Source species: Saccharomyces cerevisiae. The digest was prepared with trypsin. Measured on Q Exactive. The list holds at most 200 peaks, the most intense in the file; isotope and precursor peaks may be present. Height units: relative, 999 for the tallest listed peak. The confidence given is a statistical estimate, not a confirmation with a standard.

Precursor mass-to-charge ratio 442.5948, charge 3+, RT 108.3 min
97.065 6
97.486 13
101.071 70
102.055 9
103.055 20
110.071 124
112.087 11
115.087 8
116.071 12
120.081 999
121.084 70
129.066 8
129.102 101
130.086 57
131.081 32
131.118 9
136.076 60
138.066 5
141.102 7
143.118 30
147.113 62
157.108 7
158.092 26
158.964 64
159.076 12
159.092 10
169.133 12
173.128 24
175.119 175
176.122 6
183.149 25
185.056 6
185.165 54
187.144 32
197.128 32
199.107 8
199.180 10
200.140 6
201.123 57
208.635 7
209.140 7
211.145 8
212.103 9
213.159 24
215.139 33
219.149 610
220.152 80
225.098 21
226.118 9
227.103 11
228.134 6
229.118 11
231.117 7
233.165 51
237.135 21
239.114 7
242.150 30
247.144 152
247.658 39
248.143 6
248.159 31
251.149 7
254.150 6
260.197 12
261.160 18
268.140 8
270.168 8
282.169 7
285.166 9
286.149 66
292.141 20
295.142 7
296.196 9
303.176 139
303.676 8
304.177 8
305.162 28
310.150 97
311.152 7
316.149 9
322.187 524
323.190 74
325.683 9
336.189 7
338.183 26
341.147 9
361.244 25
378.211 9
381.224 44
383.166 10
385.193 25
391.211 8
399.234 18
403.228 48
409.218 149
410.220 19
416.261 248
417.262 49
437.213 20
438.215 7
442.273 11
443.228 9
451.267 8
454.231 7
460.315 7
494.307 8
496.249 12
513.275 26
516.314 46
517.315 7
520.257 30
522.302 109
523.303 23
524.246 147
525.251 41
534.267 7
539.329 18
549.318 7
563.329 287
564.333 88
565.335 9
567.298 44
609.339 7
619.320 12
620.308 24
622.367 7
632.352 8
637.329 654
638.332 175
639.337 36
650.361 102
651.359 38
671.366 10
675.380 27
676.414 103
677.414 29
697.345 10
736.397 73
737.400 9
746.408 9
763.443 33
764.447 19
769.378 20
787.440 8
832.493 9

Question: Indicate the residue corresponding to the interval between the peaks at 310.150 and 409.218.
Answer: The residue matching the gap of 99.068 is valine (V), residue mass 99.068.

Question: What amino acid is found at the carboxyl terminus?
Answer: Arginine (R)

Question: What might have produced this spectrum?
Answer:
#1 ATHVIQLFIQR | 0.99

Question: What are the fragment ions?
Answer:
120.081: Imm-F
563.329: y4
416.261: y3
175.119: y1
409.218: b4
303.176: y2
110.071: Imm-H
522.302: b5
676.414: y5
650.361: b6
310.150: b3
564.333: y4+i
121.084: Imm-F+i
101.071: Imm-Q
286.149: y2-NH3
185.165: internal-VI-CO
233.165: internal-LF-CO
417.262: y3+i
381.224: a4
651.359: b6+i
763.443: b7
242.150: internal-IQ
677.414: y5+i
158.092: y1-NH3
338.183: internal-THV
213.159: internal-VI
523.303: b5+i
237.135: internal-HV
292.141: b3-H2O
764.447: b7+i
410.220: b4+i
261.160: internal-LF
399.234: y3-NH3
112.087: Imm-R-NH3
325.683: b6(2+)
565.335: y4+2i
285.166: y2-H2O
391.211: b4-H2O
494.307: a5
304.177: y2+i
451.267: internal-THVI
787.440: y6-NH3
632.352: b6-H2O
157.108: y1-H2O
282.169: y4(2+)
311.152: b3+i
208.635: y3(2+)
622.367: a6
209.140: internal-HV-CO
239.114: internal-TH
176.122: y1+i